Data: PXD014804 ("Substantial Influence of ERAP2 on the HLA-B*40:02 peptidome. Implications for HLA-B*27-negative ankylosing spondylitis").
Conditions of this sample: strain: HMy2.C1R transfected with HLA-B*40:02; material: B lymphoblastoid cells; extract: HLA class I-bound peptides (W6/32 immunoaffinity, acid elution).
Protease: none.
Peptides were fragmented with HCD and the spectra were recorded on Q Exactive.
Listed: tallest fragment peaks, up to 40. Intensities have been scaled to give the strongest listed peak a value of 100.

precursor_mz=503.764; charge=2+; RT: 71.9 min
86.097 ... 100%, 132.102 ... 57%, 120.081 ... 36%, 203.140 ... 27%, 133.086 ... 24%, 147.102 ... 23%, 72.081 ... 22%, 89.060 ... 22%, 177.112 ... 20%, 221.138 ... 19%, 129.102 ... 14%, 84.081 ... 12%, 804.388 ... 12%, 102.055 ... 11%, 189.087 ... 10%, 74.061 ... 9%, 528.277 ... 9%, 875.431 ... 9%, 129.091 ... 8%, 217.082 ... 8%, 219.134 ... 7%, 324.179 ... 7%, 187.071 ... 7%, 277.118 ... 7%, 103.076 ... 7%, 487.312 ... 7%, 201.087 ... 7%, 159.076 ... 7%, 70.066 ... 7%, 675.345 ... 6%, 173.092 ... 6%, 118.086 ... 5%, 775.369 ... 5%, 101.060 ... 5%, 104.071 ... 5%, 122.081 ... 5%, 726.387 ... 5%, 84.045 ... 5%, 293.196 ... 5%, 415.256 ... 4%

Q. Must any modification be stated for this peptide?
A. No modification to report.

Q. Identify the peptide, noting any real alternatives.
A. GEKNVFEAL (prob. 0.99)

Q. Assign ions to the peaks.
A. {"imm V": 72.081, "imm E-H2O": 84.045, "imm K-NH3": 84.081, "imm L/I": 86.097, "imm E": 102.055, "imm F": 120.081, "y1": 132.102, "a2": 159.076, "int. EA-CO": 173.092, "b2": 187.071, "int. EA": 201.087, "y2": 203.140, "int. FE": 277.118, "b5": 528.277, "b6": 675.345, "b7": 804.388, "b8": 875.431}

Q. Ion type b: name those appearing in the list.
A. b2, b5, b6, b7 and b8.

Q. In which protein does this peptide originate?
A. Lanosterol 14-alpha demethylase (CYP51A1, Q16850), residues 196 to 204.

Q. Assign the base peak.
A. Peak at m/z 86.097, assigned imm L/I: the immonium ion of leucine or isoleucine.